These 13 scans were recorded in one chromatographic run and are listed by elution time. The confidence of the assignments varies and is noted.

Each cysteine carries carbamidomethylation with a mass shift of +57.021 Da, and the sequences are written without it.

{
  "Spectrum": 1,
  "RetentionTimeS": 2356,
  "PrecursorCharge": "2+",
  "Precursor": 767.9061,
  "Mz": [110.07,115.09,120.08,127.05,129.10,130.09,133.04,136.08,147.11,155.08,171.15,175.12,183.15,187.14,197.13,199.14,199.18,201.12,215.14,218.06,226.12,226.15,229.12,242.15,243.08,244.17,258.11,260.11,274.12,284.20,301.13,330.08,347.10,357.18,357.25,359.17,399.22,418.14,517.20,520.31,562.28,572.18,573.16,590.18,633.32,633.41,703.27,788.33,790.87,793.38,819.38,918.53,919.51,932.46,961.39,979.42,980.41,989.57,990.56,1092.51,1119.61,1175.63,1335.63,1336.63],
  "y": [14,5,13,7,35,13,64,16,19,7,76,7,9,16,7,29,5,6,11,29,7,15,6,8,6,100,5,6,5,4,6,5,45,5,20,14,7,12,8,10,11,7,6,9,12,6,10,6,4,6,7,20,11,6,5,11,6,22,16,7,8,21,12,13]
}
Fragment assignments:
m/z 147.11: y_1
m/z 244.17: y_2
m/z 357.25: y_3
m/z 520.31: y_4
m/z 633.41: y_5
m/z 918.53: y_8
m/z 989.57: y_9
m/z 1175.63: y_11
m/z 199.14: b_2
m/z 359.17: b_3
m/z 788.33: b_8
m/z 129.10: y_1-H2O
m/z 130.09: y_1-NH3
m/z 226.15: y_2-H2O
m/z 171.15: a_2
m/z 201.12: int. DI-CO
m/z 218.06: int. CG
m/z 229.12: int. DI
m/z 258.11: int. GEA
m/z 260.11: int. VC
m/z 347.10: int. CGE
m/z 357.18: int. AGDI
m/z 399.22: int. GDIL
m/z 133.04: imm(C(cam))
m/z 136.08: imm(Y)
Sequence: VVCGEAGDILYIPK picked at isotope +1
Match probability: 0.99

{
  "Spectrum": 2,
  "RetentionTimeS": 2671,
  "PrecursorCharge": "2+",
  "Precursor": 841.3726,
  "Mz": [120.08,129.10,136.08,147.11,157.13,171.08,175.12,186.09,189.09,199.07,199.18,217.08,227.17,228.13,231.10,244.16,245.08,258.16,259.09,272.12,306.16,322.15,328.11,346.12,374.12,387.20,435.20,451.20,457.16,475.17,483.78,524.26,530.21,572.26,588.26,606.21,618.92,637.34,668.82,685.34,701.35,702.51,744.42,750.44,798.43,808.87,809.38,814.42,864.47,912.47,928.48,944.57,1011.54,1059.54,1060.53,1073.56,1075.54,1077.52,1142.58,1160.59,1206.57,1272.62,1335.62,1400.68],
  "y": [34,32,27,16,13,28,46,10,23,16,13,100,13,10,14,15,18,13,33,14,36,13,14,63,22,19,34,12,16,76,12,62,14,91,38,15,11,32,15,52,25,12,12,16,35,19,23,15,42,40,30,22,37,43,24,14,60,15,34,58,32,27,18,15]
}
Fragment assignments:
m/z 175.12: y_1
m/z 306.16: y_2
m/z 435.20: y_3
m/z 572.26: y_4
m/z 685.34: y_5
m/z 798.43: y_6
m/z 912.47: y_7
m/z 1059.54: y_8
m/z 1206.57: y_9
m/z 1335.62: y_10
m/z 217.08: b_2
m/z 346.12: b_3
m/z 475.17: b_4
m/z 1142.58: y_9-CH4SO
m/z 199.07: b_2-H2O
m/z 328.11: b_3-H2O
m/z 457.16: b_4-H2O
m/z 189.09: a_2
m/z 808.87: parent-CH4SO++
m/z 199.18: int. LI-CO
m/z 227.17: int. LI
m/z 228.13: int. NL
m/z 231.10: int. EE-CO
m/z 245.08: int. DE
m/z 259.09: int. EE
m/z 374.12: int. DEE
m/z 120.08: imm(F)
Sequence: TDEEM[Oxidation]FNLIHEMR picked at isotope +1
Match probability: 0.95

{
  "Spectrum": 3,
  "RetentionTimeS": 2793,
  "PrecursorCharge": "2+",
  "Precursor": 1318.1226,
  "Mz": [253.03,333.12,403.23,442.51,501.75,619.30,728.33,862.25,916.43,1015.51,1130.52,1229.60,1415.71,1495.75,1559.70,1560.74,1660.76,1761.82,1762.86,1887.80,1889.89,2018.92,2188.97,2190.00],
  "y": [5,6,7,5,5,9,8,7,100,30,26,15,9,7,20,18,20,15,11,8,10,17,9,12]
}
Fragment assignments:
m/z 403.23: y_3
m/z 619.30: y_5
m/z 916.43: y_8
m/z 1015.51: y_9
m/z 1130.52: y_10
m/z 1229.60: y_11
m/z 1415.71: y_12
m/z 1660.76: y_15
m/z 1761.82: y_16
m/z 1889.89: y_17
m/z 2018.92: y_18
m/z 333.12: b_3
m/z 728.33: b_7-NH3
Sequence: MNSIGIEQTTGSWVDVPAETDEVR picked at isotope +1
Match probability: 0.98

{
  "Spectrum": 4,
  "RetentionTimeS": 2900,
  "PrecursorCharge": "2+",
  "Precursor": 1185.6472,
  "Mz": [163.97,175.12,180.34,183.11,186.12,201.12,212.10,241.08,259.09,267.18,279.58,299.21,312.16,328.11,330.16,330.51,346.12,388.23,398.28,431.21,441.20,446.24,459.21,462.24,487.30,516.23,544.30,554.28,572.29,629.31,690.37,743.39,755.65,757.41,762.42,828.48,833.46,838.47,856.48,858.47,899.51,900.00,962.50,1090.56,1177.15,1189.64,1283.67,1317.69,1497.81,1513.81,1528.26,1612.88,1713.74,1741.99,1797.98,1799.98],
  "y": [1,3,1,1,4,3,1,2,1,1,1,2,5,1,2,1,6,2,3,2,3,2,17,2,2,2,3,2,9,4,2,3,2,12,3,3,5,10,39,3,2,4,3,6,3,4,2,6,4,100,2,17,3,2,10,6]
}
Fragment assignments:
m/z 175.12: y_1
m/z 388.23: y_3
m/z 487.30: y_4
m/z 762.42: y_7
m/z 833.46: y_8
m/z 962.50: y_9
m/z 1090.56: y_10
m/z 1189.64: y_11
m/z 1317.69: y_12
m/z 1513.81: y_14
m/z 1612.88: y_15
m/z 1797.98: y_17
m/z 201.12: b_2
m/z 330.16: b_3
m/z 459.21: b_4
m/z 572.29: b_5
m/z 629.31: b_6
m/z 757.41: b_7
m/z 856.48: b_8
m/z 183.11: b_2-H2O
m/z 312.16: b_3-H2O
m/z 441.20: b_4-H2O
m/z 554.28: b_5-H2O
m/z 838.47: b_8-H2O
m/z 431.21: a_4
m/z 828.48: a_8
m/z 186.12: int. GK
m/z 241.08: int. EE-H2O
m/z 259.09: int. EE
m/z 299.21: int. IGK
m/z 328.11: int. SEE-H2O
m/z 346.12: int. SEE
Sequence: ISEEIGKVPVQVQEAAGFVVNR picked at isotope +1
Match probability: 0.99

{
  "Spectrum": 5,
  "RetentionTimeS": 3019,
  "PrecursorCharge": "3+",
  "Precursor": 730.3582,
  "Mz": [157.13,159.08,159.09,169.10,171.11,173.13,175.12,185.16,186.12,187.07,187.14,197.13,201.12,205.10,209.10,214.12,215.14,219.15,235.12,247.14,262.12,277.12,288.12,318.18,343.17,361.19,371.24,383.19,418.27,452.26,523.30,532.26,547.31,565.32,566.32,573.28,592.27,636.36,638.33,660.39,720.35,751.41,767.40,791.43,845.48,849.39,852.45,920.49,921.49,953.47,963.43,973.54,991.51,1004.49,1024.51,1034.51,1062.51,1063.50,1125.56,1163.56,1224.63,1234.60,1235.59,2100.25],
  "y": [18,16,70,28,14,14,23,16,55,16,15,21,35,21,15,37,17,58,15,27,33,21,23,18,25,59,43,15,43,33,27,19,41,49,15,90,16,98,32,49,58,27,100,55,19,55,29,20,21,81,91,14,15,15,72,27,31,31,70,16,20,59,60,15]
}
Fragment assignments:
m/z 175.12: y_1
m/z 371.24: y_3
m/z 186.12: y_3++
m/z 565.32: y_5
m/z 636.36: y_6
m/z 767.40: y_7
m/z 953.47: y_8
m/z 1024.51: y_9
m/z 1125.56: y_10
m/z 1224.63: y_11
m/z 343.17: b_3
m/z 573.28: b_5
m/z 720.35: b_6
m/z 849.39: b_7
m/z 963.43: b_8
m/z 1062.51: b_9
m/z 1163.56: b_10
m/z 1234.60: b_11
m/z 1034.51: a_9
m/z 159.08: int. AD-CO
m/z 173.13: int. VT-CO
m/z 187.07: int. AD
m/z 197.13: int. PV
m/z 201.12: int. VT
m/z 214.12: int. NV
m/z 219.15: int. VF-CO
m/z 235.12: int. HP
m/z 247.14: int. VF
m/z 277.12: int. FE
m/z 159.09: imm(W)
Sequence: RADMVFENVTAWMAGHPVR picked at isotope +2
Match probability: 0.99

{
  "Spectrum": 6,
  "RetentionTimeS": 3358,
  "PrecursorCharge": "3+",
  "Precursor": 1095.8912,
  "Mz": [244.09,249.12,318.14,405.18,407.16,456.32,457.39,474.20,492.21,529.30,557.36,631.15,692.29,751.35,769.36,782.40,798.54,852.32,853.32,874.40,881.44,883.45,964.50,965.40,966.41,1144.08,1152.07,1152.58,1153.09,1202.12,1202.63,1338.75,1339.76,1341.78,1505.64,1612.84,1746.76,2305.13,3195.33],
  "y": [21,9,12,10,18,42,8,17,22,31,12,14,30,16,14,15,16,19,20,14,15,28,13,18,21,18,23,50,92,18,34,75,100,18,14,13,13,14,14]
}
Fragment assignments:
m/z 456.32: y_4
m/z 557.36: y_5
m/z 798.54: y_7
m/z 1338.75: y_12
m/z 1152.07: y_21++
m/z 249.12: b_2
m/z 492.21: b_4
m/z 881.44: b_7
m/z 474.20: b_4-H2O
m/z 318.14: int. PGY
m/z 405.18: int. PGYS
m/z 407.16: int. NEY
m/z 1152.58: y_21++ isotope
m/z 1153.09: y_21++ 2nd isotope
m/z 1339.76: y_12 isotope
Sequence: TFNEYLLVPGYSSAECIPDNVDLKTPLVK picked at isotope +3
Match probability: 0.45
Next best: TFNEYLLVPGYSSAECIPDN[Deamidated]VDLKTPLVK picked at isotope +2 (0.45)
Deamidation and a 13C precursor both add about 1 Da.

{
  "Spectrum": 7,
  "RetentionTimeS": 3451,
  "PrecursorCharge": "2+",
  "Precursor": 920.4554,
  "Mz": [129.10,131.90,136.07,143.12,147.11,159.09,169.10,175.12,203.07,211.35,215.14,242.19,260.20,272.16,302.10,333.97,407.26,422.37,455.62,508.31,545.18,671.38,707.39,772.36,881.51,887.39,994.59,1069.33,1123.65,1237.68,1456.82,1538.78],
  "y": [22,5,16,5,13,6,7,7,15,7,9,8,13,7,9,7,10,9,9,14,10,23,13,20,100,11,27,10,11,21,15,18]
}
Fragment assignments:
m/z 147.11: y_1
m/z 260.20: y_2
m/z 407.26: y_3
m/z 508.31: y_4
m/z 671.38: y_5
m/z 881.51: y_7
m/z 994.59: y_8
m/z 1123.65: y_9
m/z 1237.68: y_10
m/z 1538.78: y_13
m/z 203.07: b_2
m/z 129.10: y_1-H2O
m/z 242.19: y_2-H2O
m/z 302.10: int. N[Deamidated]GE
m/z 136.07: imm(Y)
Sequence: SDVN[Deamidated]GENELPIYTFLK
Match probability: 0.90

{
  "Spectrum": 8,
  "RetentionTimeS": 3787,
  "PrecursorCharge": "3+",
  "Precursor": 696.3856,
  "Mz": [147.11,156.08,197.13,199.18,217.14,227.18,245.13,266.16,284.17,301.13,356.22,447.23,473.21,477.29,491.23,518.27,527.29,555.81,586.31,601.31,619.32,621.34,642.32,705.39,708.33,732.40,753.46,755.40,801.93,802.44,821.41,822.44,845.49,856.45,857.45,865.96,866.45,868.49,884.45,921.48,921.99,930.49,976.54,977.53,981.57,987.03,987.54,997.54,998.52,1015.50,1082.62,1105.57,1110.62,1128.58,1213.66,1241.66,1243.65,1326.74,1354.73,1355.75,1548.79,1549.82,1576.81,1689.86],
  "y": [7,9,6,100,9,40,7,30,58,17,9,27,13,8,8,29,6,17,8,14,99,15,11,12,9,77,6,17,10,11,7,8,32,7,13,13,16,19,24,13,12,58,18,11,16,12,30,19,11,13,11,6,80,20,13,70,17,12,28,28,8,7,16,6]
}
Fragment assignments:
m/z 147.11: y_1
m/z 284.17: y_2
m/z 447.23: y_3
m/z 518.27: y_4
m/z 619.32: y_5
m/z 732.40: y_6
m/z 845.49: y_7
m/z 976.54: y_8
m/z 1105.57: y_9
m/z 801.93: y_13++
m/z 865.96: y_14++
m/z 930.49: y_15++
m/z 987.03: y_16++
m/z 227.18: b_2
m/z 356.22: b_3
m/z 753.46: b_6
m/z 868.49: b_7
m/z 981.57: b_8
m/z 1110.62: b_9
m/z 555.81: b_9++
m/z 1241.66: b_10
m/z 621.34: b_10++
m/z 1354.73: b_11
m/z 266.16: y_2-H2O
m/z 601.31: y_5-H2O
m/z 857.45: y_14-NH3++
m/z 921.48: y_15-H2O++
m/z 199.18: a_2
m/z 1082.62: a_9
m/z 1213.66: a_10
m/z 1326.74: a_11
m/z 217.14: int. ML-CO
m/z 245.13: int. ML
m/z 301.13: int. YH
m/z 473.21: int. TAYH
m/z 527.29: int. EQIR
m/z 802.44: y_13++ isotope
m/z 987.54: y_16++ isotope
m/z 1355.75: b_11 isotope
Sequence: LLEQIRDLEMLITAYHK picked at isotope +1
Match probability: 0.99

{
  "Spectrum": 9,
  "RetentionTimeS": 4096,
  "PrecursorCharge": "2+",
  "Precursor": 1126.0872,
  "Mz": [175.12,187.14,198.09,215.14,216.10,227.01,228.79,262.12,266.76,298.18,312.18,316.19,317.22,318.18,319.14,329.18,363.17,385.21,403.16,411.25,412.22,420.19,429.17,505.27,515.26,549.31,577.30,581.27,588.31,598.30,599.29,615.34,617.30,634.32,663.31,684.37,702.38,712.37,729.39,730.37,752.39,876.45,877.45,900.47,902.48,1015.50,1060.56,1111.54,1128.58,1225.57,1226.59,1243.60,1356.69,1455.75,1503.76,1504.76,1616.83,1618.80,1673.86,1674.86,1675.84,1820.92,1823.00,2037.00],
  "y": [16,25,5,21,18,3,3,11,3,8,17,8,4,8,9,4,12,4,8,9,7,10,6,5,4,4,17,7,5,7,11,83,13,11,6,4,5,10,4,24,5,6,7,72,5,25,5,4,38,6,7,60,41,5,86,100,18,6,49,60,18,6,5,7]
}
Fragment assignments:
m/z 175.12: y_1
m/z 312.18: y_2
m/z 411.25: y_3
m/z 615.34: y_5
m/z 730.37: y_6
m/z 900.47: y_8
m/z 1015.50: y_9
m/z 1128.58: y_10
m/z 1243.60: y_11
m/z 1356.69: y_12
m/z 1503.76: y_13
m/z 752.39: y_13++
m/z 1616.83: y_14
m/z 1673.86: y_15
m/z 1820.92: y_16
m/z 215.14: b_2
m/z 316.19: b_3
m/z 577.30: b_5
m/z 634.32: b_6
m/z 598.30: y_5-NH3
m/z 1111.54: y_10-NH3
m/z 1226.59: y_11-NH3
m/z 298.18: b_3-H2O
m/z 412.22: b_4-H2O
m/z 617.30: b_6-NH3
m/z 729.39: b_7-H2O
m/z 876.45: b_8-H2O
m/z 877.45: b_8-NH3
m/z 1618.80: b_15-NH3
m/z 1674.86: b_16-H2O
m/z 1675.84: b_16-NH3
m/z 187.14: a_2
m/z 198.09: int. TN-H2O
m/z 216.10: int. TN
m/z 262.12: int. NF
m/z 318.18: int. FGI
m/z 319.14: int. NFG
m/z 329.18: int. ITN
m/z 363.17: int. TNF
m/z 420.19: int. TNFG
m/z 1504.76: y_13 isotope
Sequence: TITNFGIFIDLDGIDGFVHR picked at isotope +1
Match probability: 0.99

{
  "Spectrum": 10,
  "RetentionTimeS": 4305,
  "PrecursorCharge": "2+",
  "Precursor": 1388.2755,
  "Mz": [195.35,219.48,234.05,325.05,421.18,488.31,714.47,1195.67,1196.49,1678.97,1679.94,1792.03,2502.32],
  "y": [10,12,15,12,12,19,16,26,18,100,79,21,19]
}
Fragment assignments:
m/z 488.31: y_4
m/z 714.47: y_6
m/z 1678.97: y_16
m/z 1792.03: y_17
Sequence: LGTNPVCIQLPIGAEHGFVGIIDLIK picked at isotope +1
Match probability: 0.55

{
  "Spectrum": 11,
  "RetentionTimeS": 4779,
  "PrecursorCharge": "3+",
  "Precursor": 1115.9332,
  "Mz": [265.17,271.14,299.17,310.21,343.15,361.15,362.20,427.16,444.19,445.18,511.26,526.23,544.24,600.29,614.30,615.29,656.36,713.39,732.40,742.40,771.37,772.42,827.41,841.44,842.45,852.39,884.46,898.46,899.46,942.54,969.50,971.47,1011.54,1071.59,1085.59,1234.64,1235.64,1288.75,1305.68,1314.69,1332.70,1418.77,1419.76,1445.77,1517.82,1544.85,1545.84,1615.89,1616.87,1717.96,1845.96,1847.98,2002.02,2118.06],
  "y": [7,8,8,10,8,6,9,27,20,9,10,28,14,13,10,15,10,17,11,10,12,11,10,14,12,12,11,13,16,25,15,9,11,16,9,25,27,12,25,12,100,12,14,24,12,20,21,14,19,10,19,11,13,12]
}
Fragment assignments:
m/z 1235.64: y_11
m/z 1332.70: y_12
m/z 1445.77: y_13
m/z 1544.85: y_14
m/z 1615.89: y_15
m/z 1845.96: y_17
m/z 361.15: b_3
m/z 842.45: b_8
m/z 1314.69: y_12-H2O
m/z 343.15: b_3-H2O
m/z 444.19: b_4-H2O
m/z 614.30: b_6-H2O
m/z 310.21: int. LPV
Sequence: CSLTVALPVISAMGVETAVIPTAVLSTHTMFK picked at isotope +1
Match probability: 0.90

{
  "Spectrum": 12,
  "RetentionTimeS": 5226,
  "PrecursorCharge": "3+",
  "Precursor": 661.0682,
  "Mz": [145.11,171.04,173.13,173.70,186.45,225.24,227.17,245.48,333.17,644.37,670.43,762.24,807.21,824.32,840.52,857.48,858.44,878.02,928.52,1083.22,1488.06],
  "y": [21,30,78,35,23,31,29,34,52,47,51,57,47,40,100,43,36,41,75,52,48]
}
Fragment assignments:
m/z 644.37: y_5
m/z 857.48: y_7
m/z 928.52: y_8
m/z 840.52: b_8
Sequence: KLSDLILGIVANVQEVIR picked at isotope +1
Match probability: 0.90

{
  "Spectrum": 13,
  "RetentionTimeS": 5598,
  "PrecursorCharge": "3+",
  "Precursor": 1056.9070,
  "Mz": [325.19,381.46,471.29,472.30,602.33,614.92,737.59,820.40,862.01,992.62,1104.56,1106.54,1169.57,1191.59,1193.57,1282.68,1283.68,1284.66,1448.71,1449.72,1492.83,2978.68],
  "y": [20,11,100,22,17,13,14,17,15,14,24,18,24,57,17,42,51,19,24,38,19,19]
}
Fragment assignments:
m/z 471.29: y_4
m/z 602.33: y_5
m/z 820.40: y_7
m/z 1104.56: y_10
m/z 1191.59: y_11
m/z 1448.71: y_14
m/z 1282.68: b_12
m/z 1492.83: b_14
m/z 325.19: int. NLP
m/z 1283.68: b_12 isotope
m/z 1449.72: y_14 isotope
Sequence: IGFPVANIENNLPLLIGSISGNIMSMPNLK picked at isotope +2
Match probability: 0.90

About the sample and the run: The study covers Anaerostipes caccae and Pseudoramibacter alactolyticus. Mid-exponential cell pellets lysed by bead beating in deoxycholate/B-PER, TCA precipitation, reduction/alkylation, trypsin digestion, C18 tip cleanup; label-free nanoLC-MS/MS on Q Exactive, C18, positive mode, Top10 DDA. Experimental condition: material: cells; time: mid-exponential phase. Proteolysis was carried out with trypsin. Spectra were recorded on Q Exactive using HCD fragmentation.